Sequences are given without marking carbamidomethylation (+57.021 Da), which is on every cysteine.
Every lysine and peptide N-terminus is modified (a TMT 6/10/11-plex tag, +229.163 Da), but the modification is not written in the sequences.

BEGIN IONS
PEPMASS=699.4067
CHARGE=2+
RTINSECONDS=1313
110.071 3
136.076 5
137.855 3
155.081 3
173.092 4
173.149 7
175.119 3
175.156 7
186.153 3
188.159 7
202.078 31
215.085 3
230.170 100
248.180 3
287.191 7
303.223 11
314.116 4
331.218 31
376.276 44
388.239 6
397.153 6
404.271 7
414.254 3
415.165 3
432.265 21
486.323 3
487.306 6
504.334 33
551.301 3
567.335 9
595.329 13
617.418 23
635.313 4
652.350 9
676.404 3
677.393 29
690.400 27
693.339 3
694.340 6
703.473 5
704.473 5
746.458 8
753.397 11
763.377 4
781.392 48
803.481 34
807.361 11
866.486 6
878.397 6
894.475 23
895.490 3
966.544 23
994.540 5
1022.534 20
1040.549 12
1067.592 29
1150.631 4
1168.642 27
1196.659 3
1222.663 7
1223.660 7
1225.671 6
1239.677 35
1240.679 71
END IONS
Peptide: TTYGEIQK
Confidence: 0.99
Competing matches: none
Modified residues: only the fixed ones | Elemental formula: C57[13C]8H106N12[15N]2O19 | Calculated monoisotopic mass: 1396.7968 Da | Explained intensity: 61% | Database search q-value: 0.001 | Protein match: M23ase beta-sheet core domain-containing protein (EU348_16550, A0A411DQR3) | Location: 588-595
Identified fragments: 230.17 intact tag, 781.39 b5, 376.28 y1, 803.48 y5, 504.33 y2, 331.22 b1, 1067.59 y7, 690.40 prec-H2O 2+, 617.42 y3, 894.48 b6, 966.54 y6, 432.27 b2, 1022.53 b7, 595.33 b3, 753.40 a5, 303.22 a1, 652.35 b4, 567.34 a3, 746.46 y4, 404.27 a2, 487.31 y2-NH3, 866.49 a6, 136.08 Y immonium, 994.54 a7, 763.38 b5-H2O, 414.25 b2-H2O, 486.32 y2-H2O

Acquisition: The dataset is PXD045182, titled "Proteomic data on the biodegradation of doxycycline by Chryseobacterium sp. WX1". Organism of origin: Chryseobacterium sp. P567. Sample conditions: strain: WX1; material: cells; time: 24 h; medium: doxycycline degradation medium. The digestion used trypsin. Instrument and fragmentation method: Orbitrap Exploris 480, HCD.